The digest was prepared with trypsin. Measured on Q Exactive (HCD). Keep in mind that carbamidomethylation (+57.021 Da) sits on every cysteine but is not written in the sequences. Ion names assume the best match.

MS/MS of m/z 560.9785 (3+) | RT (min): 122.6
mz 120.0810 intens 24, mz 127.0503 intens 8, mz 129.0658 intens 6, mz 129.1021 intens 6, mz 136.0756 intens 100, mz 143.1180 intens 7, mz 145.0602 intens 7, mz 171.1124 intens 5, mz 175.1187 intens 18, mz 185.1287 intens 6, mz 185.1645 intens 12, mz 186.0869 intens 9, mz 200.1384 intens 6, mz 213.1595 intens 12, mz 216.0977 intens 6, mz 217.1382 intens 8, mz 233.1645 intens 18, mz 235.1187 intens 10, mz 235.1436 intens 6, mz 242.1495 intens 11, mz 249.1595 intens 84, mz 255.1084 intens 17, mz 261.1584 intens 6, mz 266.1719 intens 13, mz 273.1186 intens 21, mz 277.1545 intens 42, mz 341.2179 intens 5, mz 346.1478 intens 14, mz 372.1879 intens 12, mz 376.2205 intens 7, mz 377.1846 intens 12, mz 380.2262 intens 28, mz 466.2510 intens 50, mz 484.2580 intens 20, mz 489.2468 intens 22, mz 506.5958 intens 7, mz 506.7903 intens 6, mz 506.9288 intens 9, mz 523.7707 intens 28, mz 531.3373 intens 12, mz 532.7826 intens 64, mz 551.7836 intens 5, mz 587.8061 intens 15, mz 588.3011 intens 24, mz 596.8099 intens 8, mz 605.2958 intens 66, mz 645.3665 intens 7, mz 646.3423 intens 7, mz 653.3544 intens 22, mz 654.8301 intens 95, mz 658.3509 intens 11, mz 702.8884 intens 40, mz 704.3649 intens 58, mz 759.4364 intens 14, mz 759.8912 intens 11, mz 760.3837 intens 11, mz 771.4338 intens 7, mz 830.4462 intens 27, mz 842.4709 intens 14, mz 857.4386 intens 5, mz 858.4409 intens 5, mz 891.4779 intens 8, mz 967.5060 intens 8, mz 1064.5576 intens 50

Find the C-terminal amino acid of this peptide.
Arginine, written R.

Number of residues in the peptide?
Peptide length = 15 residues.

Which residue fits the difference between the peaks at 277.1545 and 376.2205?
It works out to 99.0660, which fits valine (V) (residue mass 99.0684).

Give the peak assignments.
y1 +R (175.12) | y6 (645.37) | y8 +GQ (830.45) | y9 +H (967.51) | y9(2+) (484.26) | y10 +P (1064.56) | y10(2+) (532.78) | y11(2+) +Q (596.81) | y12(2+) +L (653.35) | y13(2+) +V (702.89) | y14(2+) +L (759.44) | b2 +YL (277.15) | b3 +V (376.22) | y11-H2O(2+) (587.81) | y11-NH3(2+) (588.30) | b8-NH3 (891.48) | a2 (249.16) | internal-LV-CO (185.16) | internal-GQ (186.09) | internal-LV (213.16) | internal-PH (235.12) | internal-LQ (242.15) | internal-VLQ (341.22) | Y immonium (136.08)

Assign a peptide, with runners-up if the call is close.
YLVLQPHGQGVNISR
Confidence in the match: 0.99

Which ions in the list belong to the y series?
y1, y6, y8, y9, y10, y11, y12, y13 and y14.

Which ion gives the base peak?
m/z 136.0756 is identified as Y immonium, representing the immonium ion of tyrosine.

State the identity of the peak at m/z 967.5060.
m/z 967.5060 represents y9, namely the last 9 residues (HGQGVNISR), charge 1+.

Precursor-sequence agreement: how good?
Theoretical m/z 560.9775; mass error +1.7 ppm.